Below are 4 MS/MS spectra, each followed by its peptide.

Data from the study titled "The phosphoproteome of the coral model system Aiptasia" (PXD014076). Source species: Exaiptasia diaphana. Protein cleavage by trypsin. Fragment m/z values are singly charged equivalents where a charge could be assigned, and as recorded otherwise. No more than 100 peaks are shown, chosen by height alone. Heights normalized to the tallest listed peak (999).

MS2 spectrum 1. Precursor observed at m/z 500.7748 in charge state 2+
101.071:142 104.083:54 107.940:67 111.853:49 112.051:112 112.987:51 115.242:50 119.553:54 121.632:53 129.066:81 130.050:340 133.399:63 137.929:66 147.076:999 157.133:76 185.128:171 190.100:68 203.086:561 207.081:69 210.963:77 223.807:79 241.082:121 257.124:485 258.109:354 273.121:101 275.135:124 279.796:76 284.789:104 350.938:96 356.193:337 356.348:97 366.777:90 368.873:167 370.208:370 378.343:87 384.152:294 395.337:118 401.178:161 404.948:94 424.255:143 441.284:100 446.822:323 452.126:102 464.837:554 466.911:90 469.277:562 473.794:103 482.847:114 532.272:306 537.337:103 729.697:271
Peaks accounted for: 147.076 [y1 +Q] | 275.135 [y2 +Q] | 532.272 [y5 +LGS] | 185.128 [b2 +IA] | 370.208 [b4 +GQ] | 469.277 [b5 +V] | 129.066 [y1-H2O] | 130.050 [y1-NH3] | 257.124 [y2-H2O] | 258.109 [y2-NH3] | 401.178 [y4-H2O] | 157.133 [a2] | 441.284 [a5] | 273.121 [internal GSQ] | 356.193 [internal AGQV] | 101.071 [imm(Q)]
Best hit: IAGQVLGSQQ, 90%
Formula: C42H73N13O15
Monoisotopic mass: 999.5349 Da
Share of listed intensity explained: 50%
Protein match: 40S ribosomal protein S19 (A0A913XPC1)

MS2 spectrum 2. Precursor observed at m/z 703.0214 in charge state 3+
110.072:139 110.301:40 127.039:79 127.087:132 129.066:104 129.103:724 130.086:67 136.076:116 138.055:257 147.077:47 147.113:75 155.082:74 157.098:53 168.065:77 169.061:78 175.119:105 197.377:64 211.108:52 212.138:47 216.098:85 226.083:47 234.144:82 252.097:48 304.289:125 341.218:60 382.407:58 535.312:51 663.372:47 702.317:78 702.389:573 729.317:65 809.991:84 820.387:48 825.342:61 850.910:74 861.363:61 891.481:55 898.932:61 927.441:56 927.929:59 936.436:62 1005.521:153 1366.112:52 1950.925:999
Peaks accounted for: 147.113 [y1 +K] | 234.144 [y2 +S] | 535.312 [y5 +SLT] | 663.372 [y6 +Q] | 891.481 [y8 +EV] | 1005.521 [y9 +N] | 861.363 [b8] | 129.103 [y1-H2O] | 130.086 [y1-NH3] | 729.317 [b7-NH3]
Best hit: ASQDKESDLKNEVQSLTSK, 90%
Formula: C86H147N25O36
Monoisotopic mass: 2106.0441 Da
Share of listed intensity explained: 25%
Protein match: Uncharacterized protein (A0A913WWD4)

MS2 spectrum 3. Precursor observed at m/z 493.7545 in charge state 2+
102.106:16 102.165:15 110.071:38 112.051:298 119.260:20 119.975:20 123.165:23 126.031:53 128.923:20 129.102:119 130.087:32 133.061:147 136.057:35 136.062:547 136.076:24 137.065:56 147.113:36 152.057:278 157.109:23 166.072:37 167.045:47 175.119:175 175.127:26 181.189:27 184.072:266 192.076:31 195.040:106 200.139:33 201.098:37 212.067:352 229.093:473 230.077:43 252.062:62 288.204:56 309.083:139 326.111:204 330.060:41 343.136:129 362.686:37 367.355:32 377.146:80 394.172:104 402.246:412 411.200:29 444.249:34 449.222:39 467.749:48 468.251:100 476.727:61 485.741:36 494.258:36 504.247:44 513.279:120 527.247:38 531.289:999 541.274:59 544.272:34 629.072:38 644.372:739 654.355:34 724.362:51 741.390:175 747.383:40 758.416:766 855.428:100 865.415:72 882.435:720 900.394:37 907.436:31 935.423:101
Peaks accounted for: 175.119 [y1 +R] | 288.204 [y2 +I] | 402.246 [y3 +N] | 531.289 [y4 +E] | 644.372 [y5 +I] | 758.416 [y6 +N] | 229.093 [b2 +NN] | 343.136 [b3 +N] | 157.109 [y1-H2O] | 513.279 [y4-H2O] | 741.390 [y6-NH3] | 855.428 [y7-NH3] | 212.067 [b2-NH3] | 326.111 [b3-NH3] | 201.098 [a2]
Best hit: NNNIENIR, 98%
Formula: C39H67N15O15
Monoisotopic mass: 985.4941 Da
Share of listed intensity explained: 51%
Protein match: Coronin (A0A913YR06)

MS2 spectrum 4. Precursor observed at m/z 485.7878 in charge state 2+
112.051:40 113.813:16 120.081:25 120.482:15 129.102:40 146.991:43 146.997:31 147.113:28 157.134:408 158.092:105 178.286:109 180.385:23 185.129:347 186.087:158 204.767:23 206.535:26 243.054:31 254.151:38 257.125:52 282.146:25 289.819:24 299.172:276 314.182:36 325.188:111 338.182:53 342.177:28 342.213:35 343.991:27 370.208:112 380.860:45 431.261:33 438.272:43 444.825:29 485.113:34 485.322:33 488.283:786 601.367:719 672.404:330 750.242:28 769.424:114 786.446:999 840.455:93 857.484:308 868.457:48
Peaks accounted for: 147.113 [y1 +K] | 431.261 [y4 +GNI] | 488.283 [y5 +G] | 601.367 [y6 +L] | 672.404 [y7 +A] | 786.446 [y8 +N] | 857.484 [y9 +A] | 185.129 [b2 +LA] | 299.172 [b3 +N] | 370.208 [b4 +A] | 129.102 [y1-H2O] | 769.424 [y8-NH3] | 840.455 [y9-NH3] | 282.146 [b3-NH3] | 157.134 [a2] | 342.213 [a4] | 158.092 [internal AN-CO] | 186.087 [internal AN] | 257.125 [internal ANA] | 342.177 [internal LGGN]
Best hit: LANALGGNIK, 99%
Formula: C42H75N13O13
Monoisotopic mass: 969.5607 Da
Share of listed intensity explained: 84%